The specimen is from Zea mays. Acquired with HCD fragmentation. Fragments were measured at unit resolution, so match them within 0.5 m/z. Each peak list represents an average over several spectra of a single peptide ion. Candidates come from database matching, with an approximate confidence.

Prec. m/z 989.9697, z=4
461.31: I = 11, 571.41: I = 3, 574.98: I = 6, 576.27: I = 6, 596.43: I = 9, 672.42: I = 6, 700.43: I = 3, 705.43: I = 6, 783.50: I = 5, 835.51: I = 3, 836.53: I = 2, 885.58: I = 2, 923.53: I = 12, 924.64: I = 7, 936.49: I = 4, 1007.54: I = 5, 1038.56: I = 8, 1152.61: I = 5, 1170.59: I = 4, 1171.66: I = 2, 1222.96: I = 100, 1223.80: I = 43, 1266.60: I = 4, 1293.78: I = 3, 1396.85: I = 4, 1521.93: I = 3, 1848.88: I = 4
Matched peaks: 461.31 [y4+], 571.41 [b5-H2O+], 576.27 [y5+], 700.43 [b6-H2O+], 705.43 [y6+], 783.50 [y20+++], 835.51 [y7-NH3+], 836.53 [y7-NH3+ M+1], 885.58 [b8-NH3+], 923.53 [y8+], 924.64 [y8+ M+1], 936.49 [b24+++], 1038.56 [y9+], 1222.96 [y21++], 1266.60 [y11+], 1848.88 [y16+]
Proposed peptide: ETPNM[Oxidation]EAIYTAYIPPC[Carbamidomethyl]LKPDKLEDLDAFEDAQSR
P(correct): 90%
Other candidates: none in contention
Molecular formula: C173H266N42O60S2
Intensity explained: 67%
Cleavages seen: 10 of 33